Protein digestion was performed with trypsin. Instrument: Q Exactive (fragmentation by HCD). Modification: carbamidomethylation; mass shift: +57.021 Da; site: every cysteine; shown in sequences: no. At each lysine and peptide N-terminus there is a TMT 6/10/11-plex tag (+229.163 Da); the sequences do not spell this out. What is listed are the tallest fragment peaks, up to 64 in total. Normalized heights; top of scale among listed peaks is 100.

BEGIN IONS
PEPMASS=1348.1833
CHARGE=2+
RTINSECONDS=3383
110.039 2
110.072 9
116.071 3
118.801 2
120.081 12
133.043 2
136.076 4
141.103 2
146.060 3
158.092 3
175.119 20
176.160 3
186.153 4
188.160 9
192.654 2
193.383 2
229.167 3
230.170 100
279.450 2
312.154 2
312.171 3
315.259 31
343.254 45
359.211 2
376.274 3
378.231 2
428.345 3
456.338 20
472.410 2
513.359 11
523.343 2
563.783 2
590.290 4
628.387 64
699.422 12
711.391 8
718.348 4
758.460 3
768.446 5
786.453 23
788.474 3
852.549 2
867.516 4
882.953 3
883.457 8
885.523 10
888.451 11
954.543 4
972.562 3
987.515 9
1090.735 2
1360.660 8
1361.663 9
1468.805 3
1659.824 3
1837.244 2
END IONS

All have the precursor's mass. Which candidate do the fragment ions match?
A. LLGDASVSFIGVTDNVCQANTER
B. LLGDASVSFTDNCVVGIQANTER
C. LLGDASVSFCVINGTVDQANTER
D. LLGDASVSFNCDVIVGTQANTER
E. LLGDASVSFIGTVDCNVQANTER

Answer: B

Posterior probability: 0.99
What each peak is:
ion	m/z
Imm-F	120.08
Imm-C(cam)	133.04
y(1)-NH3+	158.09
y(1)+	175.12
whole tag	230.17
a(1)+	315.26
b(1)+	343.25
a(2)+	428.35
b(2)+	456.34
b(3)+	513.36
y(5)+	590.29
b(4)+	628.39
b(5)+	699.42
y(6)+	718.35
a(6)+	758.46
b(6)-H2O+	768.45
b(6)+	786.45
b(7)-H2O+	867.52
b(7)+	885.52
y(8)+	888.45
b(8)-H2O+	954.54
b(8)+	972.56
y(9)+	987.52
y(12)+	1360.66
y(12)+ 13C	1361.66